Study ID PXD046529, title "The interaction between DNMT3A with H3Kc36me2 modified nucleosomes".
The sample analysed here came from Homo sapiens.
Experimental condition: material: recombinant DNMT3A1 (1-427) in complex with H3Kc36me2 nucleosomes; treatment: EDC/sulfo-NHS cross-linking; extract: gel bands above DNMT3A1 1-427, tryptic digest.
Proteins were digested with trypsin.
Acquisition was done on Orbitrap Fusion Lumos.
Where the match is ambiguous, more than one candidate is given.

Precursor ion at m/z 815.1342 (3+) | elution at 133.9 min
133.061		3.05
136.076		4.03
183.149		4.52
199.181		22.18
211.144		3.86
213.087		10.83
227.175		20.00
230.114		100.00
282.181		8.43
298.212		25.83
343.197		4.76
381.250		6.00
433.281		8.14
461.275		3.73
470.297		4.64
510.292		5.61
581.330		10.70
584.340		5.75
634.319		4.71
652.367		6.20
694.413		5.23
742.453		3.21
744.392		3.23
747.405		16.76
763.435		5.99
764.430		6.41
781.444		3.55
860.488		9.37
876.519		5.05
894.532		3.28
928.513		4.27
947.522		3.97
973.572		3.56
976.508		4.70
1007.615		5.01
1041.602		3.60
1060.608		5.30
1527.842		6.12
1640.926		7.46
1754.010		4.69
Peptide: LIAYPIAVEALSLIYNKDLLPN 0.90
Intensity explained: 69%
Cleavages seen: 9 of 21
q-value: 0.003
From protein: Maltose/maltodextrin-binding periplasmic protein (malE, P0AEX9)
Precursor neutral mass: 2442.381 Da
Peptide ends: one end was not made by the enzyme
Stretches of unproven order: P5-A7, V8-A10, L11-I14, Y15-L19
Marked peaks: 133.061 is y1, 230.114 is y2, 343.197 is y3, 976.508 is y8, 227.175 is b2, 298.212 is b3, 461.275 is b4, 742.453 is b7, 1041.602 is b10, 213.087 is y2-NH3, 199.181 is a2, 433.281 is a4, 183.149 is int. PI-CO, 211.144 is int. PI, 282.181 is int. PIA, 381.250 is int. PIAV, 470.297 is int. KDLL, 510.292 is int. PIAVE, 581.330 is int. PIAVEA, 136.076 is Imm-Y